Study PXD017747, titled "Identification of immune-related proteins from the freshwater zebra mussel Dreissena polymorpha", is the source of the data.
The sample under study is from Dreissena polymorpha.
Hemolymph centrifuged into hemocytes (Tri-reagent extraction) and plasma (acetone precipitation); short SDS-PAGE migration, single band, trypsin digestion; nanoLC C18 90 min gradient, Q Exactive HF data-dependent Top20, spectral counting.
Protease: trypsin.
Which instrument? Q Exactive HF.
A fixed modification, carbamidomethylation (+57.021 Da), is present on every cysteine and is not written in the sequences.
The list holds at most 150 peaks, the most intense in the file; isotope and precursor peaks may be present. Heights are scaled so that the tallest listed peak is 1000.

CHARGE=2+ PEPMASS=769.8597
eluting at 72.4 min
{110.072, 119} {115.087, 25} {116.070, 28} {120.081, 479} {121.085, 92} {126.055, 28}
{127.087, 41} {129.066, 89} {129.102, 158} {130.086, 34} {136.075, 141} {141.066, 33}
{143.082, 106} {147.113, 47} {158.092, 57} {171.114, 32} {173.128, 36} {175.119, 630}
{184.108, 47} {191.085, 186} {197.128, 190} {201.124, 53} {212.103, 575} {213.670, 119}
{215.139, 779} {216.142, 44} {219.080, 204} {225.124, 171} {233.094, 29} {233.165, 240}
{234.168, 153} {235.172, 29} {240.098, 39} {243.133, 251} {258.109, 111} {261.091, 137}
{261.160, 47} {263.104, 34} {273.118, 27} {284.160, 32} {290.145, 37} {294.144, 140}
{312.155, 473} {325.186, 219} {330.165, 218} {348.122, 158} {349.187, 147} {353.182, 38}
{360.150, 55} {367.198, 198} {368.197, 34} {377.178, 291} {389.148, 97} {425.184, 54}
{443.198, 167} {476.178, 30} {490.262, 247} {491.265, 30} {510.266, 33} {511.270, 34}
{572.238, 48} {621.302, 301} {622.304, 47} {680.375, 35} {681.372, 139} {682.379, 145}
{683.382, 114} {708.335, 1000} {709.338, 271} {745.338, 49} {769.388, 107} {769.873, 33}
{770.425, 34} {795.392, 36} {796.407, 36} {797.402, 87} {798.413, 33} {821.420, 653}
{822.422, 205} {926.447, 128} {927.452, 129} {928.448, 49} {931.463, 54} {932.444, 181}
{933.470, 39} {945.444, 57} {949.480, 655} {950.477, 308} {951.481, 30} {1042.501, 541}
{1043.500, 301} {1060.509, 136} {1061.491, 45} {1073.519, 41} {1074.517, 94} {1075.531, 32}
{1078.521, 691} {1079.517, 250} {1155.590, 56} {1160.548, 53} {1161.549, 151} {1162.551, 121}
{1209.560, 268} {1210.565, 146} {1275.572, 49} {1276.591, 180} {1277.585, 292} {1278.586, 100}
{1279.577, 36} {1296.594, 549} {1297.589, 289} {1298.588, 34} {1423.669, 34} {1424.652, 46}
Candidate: ELSMEQLSMLSDR - confident
Mods: none
Calculated monoisotopic mass: 1537.7116 Da
Matched intensity: 60%
Bond coverage: 11 of 12
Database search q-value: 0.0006
Source protein: Uncharacterized protein (DPMN_026950, A0A9D4RET4)
Location: 444-456
Species: Dreissena polymorpha
Neutral mass: 1537.705 Da
Peaks accounted for: {"175.119": "y1", "290.145": "y2", "377.178": "y3", "490.262": "y4", "621.302": "y5", "708.335": "y6", "821.420": "y7", "949.480": "y8", "1078.521": "y9", "1209.560": "y10", "1296.594": "y11", "243.133": "b2", "330.165": "b3", "158.092": "y1-NH3", "273.118": "y2-NH3", "360.150": "y3-NH3", "931.463": "y8-H2O", "932.444": "y8-NH3", "1060.509": "y9-H2O", "1061.491": "y9-NH3", "225.124": "b2-H2O", "312.155": "b3-H2O", "443.198": "b4-H2O", "572.238": "b5-H2O", "215.139": "a2", "173.128": "internal LS-CO", "191.085": "internal SM-CO", "201.124": "internal LS", "219.080": "internal SM", "233.094": "internal ME-CO", "240.098": "internal EQ-H2O", "258.109": "internal EQ", "261.091": "internal ME", "348.122": "internal SME", "389.148": "internal MEQ", "476.178": "internal SMEQ", "216.142": "a2 13C", "491.265": "y4 13C", "622.304": "y5 13C", "709.338": "y6 13C", "822.422": "y7 13C", "950.477": "y8 13C", "951.481": "y8 13C2", "1079.517": "y9 13C", "1210.565": "y10 13C", "1297.589": "y11 13C", "1298.588": "y11 13C2"}